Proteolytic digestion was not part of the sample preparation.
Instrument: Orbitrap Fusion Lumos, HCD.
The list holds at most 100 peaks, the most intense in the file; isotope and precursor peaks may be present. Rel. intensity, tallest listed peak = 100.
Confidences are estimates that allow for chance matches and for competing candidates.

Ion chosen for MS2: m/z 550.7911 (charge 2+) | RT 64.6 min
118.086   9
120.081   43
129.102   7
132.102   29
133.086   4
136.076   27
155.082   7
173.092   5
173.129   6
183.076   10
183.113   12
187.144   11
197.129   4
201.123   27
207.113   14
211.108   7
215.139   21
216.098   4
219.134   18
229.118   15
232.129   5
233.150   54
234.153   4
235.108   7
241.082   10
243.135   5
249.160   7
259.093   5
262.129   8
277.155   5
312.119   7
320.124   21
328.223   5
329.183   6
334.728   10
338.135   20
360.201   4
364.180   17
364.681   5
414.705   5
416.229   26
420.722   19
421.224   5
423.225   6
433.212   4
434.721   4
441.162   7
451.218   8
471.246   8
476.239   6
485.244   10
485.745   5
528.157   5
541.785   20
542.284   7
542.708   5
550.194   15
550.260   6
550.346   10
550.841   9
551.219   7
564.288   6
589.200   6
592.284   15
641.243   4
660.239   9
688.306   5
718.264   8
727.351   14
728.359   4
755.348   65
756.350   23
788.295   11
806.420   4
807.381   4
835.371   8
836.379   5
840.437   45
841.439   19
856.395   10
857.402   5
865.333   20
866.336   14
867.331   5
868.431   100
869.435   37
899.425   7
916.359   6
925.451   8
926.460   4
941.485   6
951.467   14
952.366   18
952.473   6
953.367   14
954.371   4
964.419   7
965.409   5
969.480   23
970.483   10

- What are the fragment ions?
  y(1)	132.102
Imm-Y	136.076
y(2)-H2O	215.139
b(2)	216.098
y(2)	233.150
y(2) isotope	234.153
y(3)-H2O	328.223
b(7) 2+	434.721
b(8)-H2O 2+	476.239
b(8) 2+	485.244
b(8) 2+ isotope	485.745
p-H2O 2+	541.785
p-H2O 2+ isotope	542.284
a(5)	564.288
b(5)	592.284
a(6)	727.351
a(6) isotope	728.359
b(6)	755.348
b(6) isotope	756.350
a(7)	840.437
a(7) isotope	841.439
b(7)	868.431
b(7) isotope	869.435
a(8)	941.485
b(8)-H2O	951.467
b(8)-H2O isotope	952.473
b(8)	969.480
b(8) isotope	970.483

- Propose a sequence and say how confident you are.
  SQRGYYLTL
Probability: 99%

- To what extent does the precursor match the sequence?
  Using the theoretical m/z of 550.7904, one obtains an error of +1.3 ppm.

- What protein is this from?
  Uroplakin-3b-like protein 1 (UPK3BL1, B0FP48), residues 112 to 120.